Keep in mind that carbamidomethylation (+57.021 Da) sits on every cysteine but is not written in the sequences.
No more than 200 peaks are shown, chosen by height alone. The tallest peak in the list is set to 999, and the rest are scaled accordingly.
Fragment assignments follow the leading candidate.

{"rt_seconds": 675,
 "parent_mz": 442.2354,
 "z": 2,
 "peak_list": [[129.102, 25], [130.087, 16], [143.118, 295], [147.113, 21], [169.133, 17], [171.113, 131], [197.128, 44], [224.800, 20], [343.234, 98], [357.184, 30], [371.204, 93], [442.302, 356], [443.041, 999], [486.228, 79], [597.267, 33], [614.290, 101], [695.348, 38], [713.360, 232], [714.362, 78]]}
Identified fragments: a2 (143.118); y6 (713.360); b2 (171.113); y5 (614.290); y3 (371.204); y4 (486.228); y6 isotope (714.362); y6-H2O (695.348); y5-NH3 (597.267); y6++ (357.184); y1-H2O (129.102); y1 (147.113); y1-NH3 (130.087)
Putative peptide: AVVQDHSK
Chance of being right: 0.99
Modifications: none; Formula: C37H62N12O13; Precursor mass error: +0.4 ppm; Explained intensity: 43%; Source protein: Snake venom metalloproteinase-disintegrin-like mocarhagin (Q10749); Protein positions: 323-330; Termini: one end was not made by the enzyme; Stretches of unproven order: A1-V2, H6-S7

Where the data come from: Species in the dataset: Naja mossambica and Naja nigricincta nigricincta. Sample conditions: material: venom; extract: unstained SDS-PAGE, in-gel trypsin digestion; method: DDA re-run with precursor exclusion list. Proteins were digested with trypsin.